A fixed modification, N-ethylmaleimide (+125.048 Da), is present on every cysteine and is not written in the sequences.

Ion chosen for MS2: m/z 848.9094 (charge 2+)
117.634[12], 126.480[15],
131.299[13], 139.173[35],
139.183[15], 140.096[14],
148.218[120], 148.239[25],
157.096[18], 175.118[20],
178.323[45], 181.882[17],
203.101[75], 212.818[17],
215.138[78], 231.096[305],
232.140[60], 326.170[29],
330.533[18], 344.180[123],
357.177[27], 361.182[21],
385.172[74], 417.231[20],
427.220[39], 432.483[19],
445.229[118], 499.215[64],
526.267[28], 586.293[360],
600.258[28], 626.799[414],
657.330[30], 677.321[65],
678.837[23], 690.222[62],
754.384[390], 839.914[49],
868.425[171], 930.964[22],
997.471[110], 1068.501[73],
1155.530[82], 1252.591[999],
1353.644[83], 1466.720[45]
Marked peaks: 175.12: y1+ | 232.14: y2+ | 361.18: y3+ | 586.29: y6+ | 657.33: y7+ | 754.38: y8+ | 868.43: y9+ | 997.47: y10+ | 1068.50: y11+ | 1155.53: y12+ | 1252.59: y13+ | 626.80: y13++ | 1353.64: y14+ | 677.32: y14++ | 1466.72: y15+ | 231.10: b2+ | 344.18: b3+ | 445.23: b4+ | 326.17: b3-H2O+ | 427.22: b4-H2O+ | 203.10: a2+ | 417.23: a4+ | 839.91: parent-H2O++ | 215.14: internal LT | 357.18: internal TPSA | 385.17: internal PSAE | 499.22: internal PSAEN
Leading candidate: TELTPSAENPAPGAEGR, 0.99
Mods: none | Monoisotopic mass: 1695.8064 Da | Backbone bonds with an ion: 13 of 16 | Measured neutral mass: 1695.804 Da

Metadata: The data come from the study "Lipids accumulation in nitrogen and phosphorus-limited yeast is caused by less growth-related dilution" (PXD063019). Species listed for the study: Yarrowia lipolytica and Rhodotorula toruloides. Sample conditions: strain: IFO0880; material: cells; method: label-free data-dependent acquisition, Orbitrap Fusion Lumos. Proteins were proteolysed with trypsin. Fragmentation technique: HCD.